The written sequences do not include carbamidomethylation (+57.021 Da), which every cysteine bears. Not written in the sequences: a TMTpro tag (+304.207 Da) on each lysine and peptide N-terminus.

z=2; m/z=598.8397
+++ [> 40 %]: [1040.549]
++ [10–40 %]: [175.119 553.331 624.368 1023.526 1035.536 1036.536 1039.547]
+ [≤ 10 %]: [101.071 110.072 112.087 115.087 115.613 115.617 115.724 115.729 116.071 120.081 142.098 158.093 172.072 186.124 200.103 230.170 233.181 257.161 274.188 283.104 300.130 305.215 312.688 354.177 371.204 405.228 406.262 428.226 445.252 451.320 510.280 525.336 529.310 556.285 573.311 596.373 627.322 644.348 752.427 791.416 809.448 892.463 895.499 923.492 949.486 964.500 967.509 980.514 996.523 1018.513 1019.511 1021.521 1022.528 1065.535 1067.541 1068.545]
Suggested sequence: TFAQGNVR [firm, 99%]
Modified residues: only the fixed ones; Formula: C46[13C]7H86N14[15N]2O15; Explained intensity: 36%; Bonds covered: 7 of 7; Measured neutral mass: 1195.665 Da
Peak annotations: 175.12 [y1]; 274.19 [y2]; 445.25 [y4]; 573.31 [y5]; 644.35 [y6]; 791.42 [y7]; 406.26 [b1]; 553.33 [b2]; 624.37 [b3]; 752.43 [b4]; 809.45 [b5]; 923.49 [b6]; 158.09 [y1-17]; 257.16 [y2-17]; 371.20 [y3-17]; 428.23 [y4-17]; 556.29 [y5-17]; 627.32 [y6-17]; 525.34 [a2]; 596.37 [a3]; 895.50 [a6]; 300.13 [internal QGN]; 101.07 [imm Q]; 112.09 [imm R-17]; 120.08 [imm F]; 305.22 [intact tag]

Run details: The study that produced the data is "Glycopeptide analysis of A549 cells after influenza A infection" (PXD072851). Experimental condition: organism: Homo sapiens; influenza A virus; strain: A549; material: cells; fraction: F13. enzyme=trypsin. Ion dissociation was performed by HCD.